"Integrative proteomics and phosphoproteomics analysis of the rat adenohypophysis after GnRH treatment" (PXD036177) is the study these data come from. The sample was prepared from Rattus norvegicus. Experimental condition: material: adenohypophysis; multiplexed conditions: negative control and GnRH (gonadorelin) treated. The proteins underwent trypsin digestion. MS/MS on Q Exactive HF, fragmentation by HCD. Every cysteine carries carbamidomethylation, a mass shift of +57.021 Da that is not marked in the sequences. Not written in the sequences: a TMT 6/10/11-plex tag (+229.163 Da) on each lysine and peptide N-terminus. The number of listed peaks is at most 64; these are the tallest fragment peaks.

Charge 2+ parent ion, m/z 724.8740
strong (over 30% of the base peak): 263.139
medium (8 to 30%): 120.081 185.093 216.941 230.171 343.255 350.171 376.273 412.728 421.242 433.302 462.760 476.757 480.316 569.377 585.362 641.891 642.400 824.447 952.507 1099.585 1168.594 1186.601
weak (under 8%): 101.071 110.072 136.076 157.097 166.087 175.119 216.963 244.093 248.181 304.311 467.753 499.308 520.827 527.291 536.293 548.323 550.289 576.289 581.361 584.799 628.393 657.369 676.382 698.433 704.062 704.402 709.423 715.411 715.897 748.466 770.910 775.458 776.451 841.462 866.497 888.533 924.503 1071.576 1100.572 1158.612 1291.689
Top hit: LHTQDQFSPF (high)
Molecular formula: C64[13C]4H98N15[15N]O19
Monoisotopic mass: 1447.7299 Da
Explained intensity: 61%
Protein match: Methylcrotonoyl-CoA carboxylase subunit alpha, mitochondrial (Mccc1, Q5I0C3)
Residues: 524-533
Organism: Rattus norvegicus
Precursor neutral mass: 1447.733 Da
Peptide ends: one end was not made by the enzyme
Stretches of unproven order: none
Peaks accounted for:
y1 166.09
y2 263.14
y3 350.17
b1 343.26
b2 480.32
b3 581.36
b4 709.42
b5 824.45
b5 2+ 412.73
b6 952.51
b6 2+ 476.76
b7 1099.59
b7 2+ 550.29
b8 1186.60
b6-H2O 2+ 467.75
b8-H2O 1168.59
b8-H2O 2+ 584.80
a7 1071.58
a8 1158.61
internal SP-CO 157.10
internal SP 185.09
internal QD 244.09
Imm-Q 101.07
Imm-H 110.07
Imm-F 120.08
intact tag 230.17